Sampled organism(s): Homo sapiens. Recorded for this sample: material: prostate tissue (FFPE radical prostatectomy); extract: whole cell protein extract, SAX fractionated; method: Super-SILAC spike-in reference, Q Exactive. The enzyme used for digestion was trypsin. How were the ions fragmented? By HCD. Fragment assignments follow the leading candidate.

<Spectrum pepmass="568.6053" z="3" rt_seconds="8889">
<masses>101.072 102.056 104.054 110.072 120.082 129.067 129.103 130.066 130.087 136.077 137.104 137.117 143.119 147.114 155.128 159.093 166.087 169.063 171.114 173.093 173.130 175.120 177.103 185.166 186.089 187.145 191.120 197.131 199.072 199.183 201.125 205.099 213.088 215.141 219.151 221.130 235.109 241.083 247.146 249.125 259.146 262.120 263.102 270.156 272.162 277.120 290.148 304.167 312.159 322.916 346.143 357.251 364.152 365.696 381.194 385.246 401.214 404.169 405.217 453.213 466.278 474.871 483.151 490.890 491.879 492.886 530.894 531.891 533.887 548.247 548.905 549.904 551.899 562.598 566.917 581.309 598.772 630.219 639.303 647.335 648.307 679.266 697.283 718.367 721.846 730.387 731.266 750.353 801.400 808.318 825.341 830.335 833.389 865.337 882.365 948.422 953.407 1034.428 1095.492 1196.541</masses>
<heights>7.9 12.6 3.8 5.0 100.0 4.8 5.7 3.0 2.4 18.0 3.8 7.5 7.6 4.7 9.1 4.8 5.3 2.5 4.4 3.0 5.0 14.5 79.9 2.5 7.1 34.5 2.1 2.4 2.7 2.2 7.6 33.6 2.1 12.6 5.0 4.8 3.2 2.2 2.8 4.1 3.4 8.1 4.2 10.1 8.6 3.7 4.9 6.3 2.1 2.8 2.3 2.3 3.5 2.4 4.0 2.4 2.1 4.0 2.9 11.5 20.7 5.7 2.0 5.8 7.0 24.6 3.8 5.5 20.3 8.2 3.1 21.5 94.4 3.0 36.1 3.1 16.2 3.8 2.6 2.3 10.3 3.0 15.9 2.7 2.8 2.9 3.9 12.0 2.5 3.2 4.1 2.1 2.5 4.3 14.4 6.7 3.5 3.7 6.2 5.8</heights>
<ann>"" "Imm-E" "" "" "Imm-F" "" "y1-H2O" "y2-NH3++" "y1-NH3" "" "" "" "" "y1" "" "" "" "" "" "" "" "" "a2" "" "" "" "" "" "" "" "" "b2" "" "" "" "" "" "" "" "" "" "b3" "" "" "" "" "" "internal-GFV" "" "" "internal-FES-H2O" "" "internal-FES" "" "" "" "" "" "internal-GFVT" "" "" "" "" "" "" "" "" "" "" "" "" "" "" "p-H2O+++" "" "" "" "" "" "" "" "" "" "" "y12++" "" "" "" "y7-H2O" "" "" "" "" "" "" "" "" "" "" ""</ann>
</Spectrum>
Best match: GFGFVTFESEDIVEK (30%)